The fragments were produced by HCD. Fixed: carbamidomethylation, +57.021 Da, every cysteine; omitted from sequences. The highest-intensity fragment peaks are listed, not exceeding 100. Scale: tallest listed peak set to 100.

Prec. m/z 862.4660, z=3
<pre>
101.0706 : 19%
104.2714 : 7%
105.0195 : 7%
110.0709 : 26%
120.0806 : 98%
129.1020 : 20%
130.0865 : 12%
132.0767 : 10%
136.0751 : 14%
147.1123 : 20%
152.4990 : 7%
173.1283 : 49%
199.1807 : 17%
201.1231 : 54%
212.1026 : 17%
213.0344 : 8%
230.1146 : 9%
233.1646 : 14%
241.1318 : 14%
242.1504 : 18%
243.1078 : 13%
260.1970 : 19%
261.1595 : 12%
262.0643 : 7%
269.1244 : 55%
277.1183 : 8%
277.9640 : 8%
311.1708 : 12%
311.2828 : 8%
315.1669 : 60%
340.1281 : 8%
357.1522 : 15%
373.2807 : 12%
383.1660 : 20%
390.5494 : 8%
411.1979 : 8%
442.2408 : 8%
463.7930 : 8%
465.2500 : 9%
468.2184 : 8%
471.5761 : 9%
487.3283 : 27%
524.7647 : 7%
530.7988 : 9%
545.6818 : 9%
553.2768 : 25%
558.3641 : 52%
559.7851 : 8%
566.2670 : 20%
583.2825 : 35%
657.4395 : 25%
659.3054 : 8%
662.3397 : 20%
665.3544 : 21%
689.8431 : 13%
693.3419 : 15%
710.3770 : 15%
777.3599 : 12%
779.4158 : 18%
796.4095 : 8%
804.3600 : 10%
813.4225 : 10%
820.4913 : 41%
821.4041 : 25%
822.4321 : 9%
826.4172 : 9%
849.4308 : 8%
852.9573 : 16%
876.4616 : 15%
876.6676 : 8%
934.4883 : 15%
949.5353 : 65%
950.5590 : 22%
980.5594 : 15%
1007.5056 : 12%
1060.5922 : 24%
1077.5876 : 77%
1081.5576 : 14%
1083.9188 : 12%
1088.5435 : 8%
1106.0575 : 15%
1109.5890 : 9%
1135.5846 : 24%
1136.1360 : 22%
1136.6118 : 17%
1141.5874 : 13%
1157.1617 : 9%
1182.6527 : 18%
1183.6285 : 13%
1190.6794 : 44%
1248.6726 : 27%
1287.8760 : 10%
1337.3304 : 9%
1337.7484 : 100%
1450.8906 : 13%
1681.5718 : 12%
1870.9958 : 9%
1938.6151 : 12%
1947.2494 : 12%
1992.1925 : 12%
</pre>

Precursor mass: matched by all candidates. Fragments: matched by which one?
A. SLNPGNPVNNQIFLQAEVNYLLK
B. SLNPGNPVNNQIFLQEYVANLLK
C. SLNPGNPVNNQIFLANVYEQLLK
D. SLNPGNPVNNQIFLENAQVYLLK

B, SLNPGNPVNNQIFLQEYVANLLK.

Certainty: 99%
Fragment annotation: imm Q = 101.07 | imm F = 120.08 | y1-H2O = 129.10 | y1-NH3 = 130.09 | imm Y = 136.08 | y1 = 147.11 | a2 = 173.13 | b2 = 201.12 | internal NP = 212.10 | internal IF-CO = 233.16 | internal QI = 242.15 | internal NQ = 243.11 | y2 = 260.20 | internal IF = 261.16 | internal NPG = 269.12 | internal NPV = 311.17 | b3 = 315.17 | internal NNQ = 357.15 | y3 = 373.28 | internal NPGN = 383.17 | y4 = 487.33 | internal PVNNQ = 553.28 | y5 = 558.36 | b6-NH3 = 566.27 | b6 = 583.28 | y6 = 657.44 | b8 = 779.42 | y7 = 820.49 | y8 = 949.54 | b10 = 1007.51 | y9 = 1077.59 | y10 = 1190.68 | y11 = 1337.75